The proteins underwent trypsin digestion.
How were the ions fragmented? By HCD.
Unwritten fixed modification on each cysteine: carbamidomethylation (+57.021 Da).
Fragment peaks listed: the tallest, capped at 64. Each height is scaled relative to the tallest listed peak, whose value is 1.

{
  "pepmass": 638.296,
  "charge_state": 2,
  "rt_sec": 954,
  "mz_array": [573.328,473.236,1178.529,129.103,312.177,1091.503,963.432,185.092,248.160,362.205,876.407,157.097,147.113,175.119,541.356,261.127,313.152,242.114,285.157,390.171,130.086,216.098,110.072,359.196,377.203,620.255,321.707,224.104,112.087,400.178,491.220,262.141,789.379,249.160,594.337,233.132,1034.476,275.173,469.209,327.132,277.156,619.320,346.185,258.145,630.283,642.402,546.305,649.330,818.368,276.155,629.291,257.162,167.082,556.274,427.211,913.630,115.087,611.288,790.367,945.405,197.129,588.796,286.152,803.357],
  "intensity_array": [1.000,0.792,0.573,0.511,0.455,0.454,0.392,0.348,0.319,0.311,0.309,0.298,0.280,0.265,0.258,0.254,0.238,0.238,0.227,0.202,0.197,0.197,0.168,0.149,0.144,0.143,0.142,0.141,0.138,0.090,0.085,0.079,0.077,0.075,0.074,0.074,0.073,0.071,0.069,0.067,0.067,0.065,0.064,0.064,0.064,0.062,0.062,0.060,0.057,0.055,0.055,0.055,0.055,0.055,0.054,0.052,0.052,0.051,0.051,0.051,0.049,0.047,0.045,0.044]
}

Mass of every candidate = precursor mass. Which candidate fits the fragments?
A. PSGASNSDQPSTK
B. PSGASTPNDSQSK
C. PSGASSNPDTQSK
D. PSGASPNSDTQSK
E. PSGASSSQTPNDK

E, i.e. PSGASSSQTPNDK.

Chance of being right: 0.99
Explained peaks:
- 129.103: y1-H2O
- 130.086: y1-NH3
- 147.113: y1
- 157.097: a2
- 167.082: b2-H2O
- 185.092: b2
- 216.098: int(SQ)
- 224.104: b3-H2O
- 242.114: b3
- 262.141: y2
- 285.157: a4
- 313.152: b4
- 327.132: int(PND)
- 400.178: b5
- 469.209: b6-H2O
- 473.236: y4
- 556.274: y5-H2O
- 629.291: prec-H2O++
- 789.379: y7
- 803.357: b9
- 876.407: y8
- 963.432: y9
- 1034.476: y10
- 1091.503: y11
- 1178.529: y12